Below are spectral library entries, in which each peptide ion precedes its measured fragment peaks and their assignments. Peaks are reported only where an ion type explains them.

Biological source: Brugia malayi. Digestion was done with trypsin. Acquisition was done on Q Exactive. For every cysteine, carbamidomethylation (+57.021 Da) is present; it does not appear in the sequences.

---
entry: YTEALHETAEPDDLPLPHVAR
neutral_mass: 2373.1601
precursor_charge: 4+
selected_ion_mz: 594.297
mass: [102.0548, 110.0710, 136.0750, 175.1179, 183.1483, 185.0910, 201.0858, 207.1228, 209.1384, 211.1429, 213.0858, 231.0961, 235.1176, 237.1222, 237.1335, 241.6438, 246.1548, 247.1068, 251.1488, 265.1165, 267.1075, 290.1701, 302.1333, 328.1119, 334.1855, 345.2223, 395.2376, 405.2228, 410.5567, 441.1954, 451.2286, 451.7791, 482.2807, 562.3062, 573.2567, 579.3325, 590.0413, 615.3306, 692.4142, 704.0182, 737.7032, 738.0360, 789.4682, 902.5515, 1016.4630, 1017.5770, 1145.5040]
y: [10.9, 33.5, 100.0, 8.5, 14.2, 4.8, 3.3, 4.5, 3.7, 6.2, 10.7, 5.5, 25.3, 21.5, 4.6, 5.3, 5.5, 5.5, 3.0, 10.8, 7.3, 24.1, 4.3, 42.3, 6.3, 7.2, 11.4, 4.9, 16.4, 6.7, 3.4, 9.7, 6.9, 4.9, 3.2, 54.5, 5.6, 18.3, 6.6, 5.5, 3.9, 8.4, 49.3, 3.8, 5.3, 3.3, 9.4]
ion: ["immonium E", "immonium H", "immonium Y", "y1", "int LP-CO", "int PD-CO", "int EA", "int PH-CO", "int HV-CO", "int LP", "int PD", "int TE", "int PH", "a2", "int HV", "y4^2", "y2", "b2-H2O", "int LH", "b2", "int HE", "y5^2", "int TEA", "int PDD", "int PHV", "y3", "y7^2", "int PHVA", "y11^3", "int PDDL", "int EALH", "y8^2", "y4", "y5-NH3", "b10^2", "y5", "precursor-NH3^4", "y11^2", "y6", "y19^3", "y20^3", "y20^3 isotope", "y7", "y8", "b9", "y9", "b10"]
Estimated probability: 99%

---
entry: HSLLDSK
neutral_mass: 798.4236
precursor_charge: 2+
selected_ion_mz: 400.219
mass: [101.1075, 110.0713, 129.1021, 130.0861, 147.1125, 173.1280, 183.1120, 197.1032, 201.1228, 203.0658, 207.0871, 216.1338, 217.1175, 225.0976, 229.1179, 234.1441, 320.1704, 338.1821, 349.1719, 391.2126, 423.2693, 429.2337, 451.2648, 462.2546, 548.2805, 566.2914, 575.3389, 635.3116, 653.3246, 662.3696]
y: [2.2, 100.0, 31.8, 17.2, 21.4, 9.9, 2.3, 4.0, 9.3, 1.3, 2.6, 7.4, 2.6, 22.8, 1.1, 46.7, 3.1, 5.4, 4.8, 9.8, 1.1, 1.3, 3.6, 2.4, 7.7, 21.7, 4.3, 1.5, 1.4, 6.4]
ion: ["immonium K", "immonium H", "y1-H2O", "y1-NH3", "y1", "int SL-CO", "int SL-H2O", "a2", "int SL", "int DS", "b2-H2O", "y2-H2O", "y2-NH3", "b2", "int LD", "y2", "b3-H2O", "b3", "y3", "precursor-H2O^2", "a4", "int SLLD", "b4", "y4", "b5-H2O", "b5", "y5", "b6-H2O", "b6", "y6"]
Estimated probability: 99%

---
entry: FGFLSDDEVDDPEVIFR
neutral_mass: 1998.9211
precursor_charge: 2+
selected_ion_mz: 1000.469
mass: [120.0806, 158.0918, 175.1183, 177.1015, 183.1129, 199.1072, 201.1230, 203.0660, 205.0966, 213.0862, 217.0817, 227.1019, 229.1173, 233.1637, 245.0760, 261.1586, 305.1595, 318.0920, 318.1792, 322.1862, 326.1696, 342.1287, 352.1644, 435.2693, 437.2531, 439.2542, 457.1539, 465.2469, 534.2693, 534.3354, 552.2813, 667.3071, 759.3391, 760.4324, 764.3233, 782.3270, 824.8847, 875.4604, 893.3591, 911.3696, 990.4877, 991.9512, 1010.4390, 1089.5530, 1125.4680, 1218.5930, 1240.4900, 1333.6240, 1448.6530, 1535.6840, 1565.6420, 1648.7520]
y: [100.0, 1.8, 13.9, 6.6, 2.1, 3.7, 2.5, 2.7, 14.3, 1.8, 1.9, 11.0, 2.5, 5.7, 4.6, 3.2, 4.0, 4.1, 2.2, 9.2, 11.4, 2.6, 27.0, 9.9, 5.1, 2.1, 1.8, 3.1, 2.2, 7.2, 1.8, 2.4, 2.2, 69.6, 1.9, 1.6, 2.9, 9.8, 3.1, 4.0, 19.4, 2.6, 4.0, 10.3, 2.8, 7.2, 3.8, 8.0, 10.8, 29.2, 4.4, 4.7]
ion: ["immonium F", "y1-NH3", "y1", "a2", "int LS-H2O", "int PE-CO", "int LS", "int SD", "b2", "int DP", "int DE-CO", "int PE", "int EV", "int FL-CO", "int DE", "int FL", "y2-NH3", "int SDD", "int GFL", "y2", "int PEV", "int DPE", "b3", "y3", "a4", "int PEVI", "int DDPE", "b4", "b5-H2O", "y4", "b5", "b6", "y13-H2O^2", "y6", "b7-H2O", "b7", "y14^2", "y7", "b8-H2O", "b8", "y8", "precursor-NH3^2", "b9", "y9", "b10", "y10", "b11", "y11", "y12", "y13", "b14", "y14"]
Estimated probability: 99%

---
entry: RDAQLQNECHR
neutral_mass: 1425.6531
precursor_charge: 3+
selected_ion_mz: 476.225
mass: [101.0707, 102.0549, 110.0709, 112.0865, 133.0422, 158.0915, 175.1180, 236.1171, 272.1337, 292.6594, 312.1758, 315.1757, 343.1694, 443.2329, 454.2018, 470.5462, 471.2277, 472.2051, 556.3174, 583.2366, 584.3134, 601.2479, 715.2887]
y: [41.3, 23.3, 96.8, 14.0, 11.6, 15.5, 76.2, 11.6, 30.8, 12.9, 15.6, 14.0, 42.8, 30.8, 15.3, 40.0, 100.0, 19.4, 26.7, 11.1, 23.2, 17.6, 43.2]
ion: ["immonium Q", "immonium E", "immonium H", "immonium R-NH3", "immonium C(cam)", "y1-NH3", "y1", "b4^2", "b2", "b5^2", "y2", "a3", "b3", "a4", "b4-NH3", "precursor-NH3^3", "b4", "y3", "a5", "y4-H2O", "b5", "y4", "y5"]
Estimated probability: 99%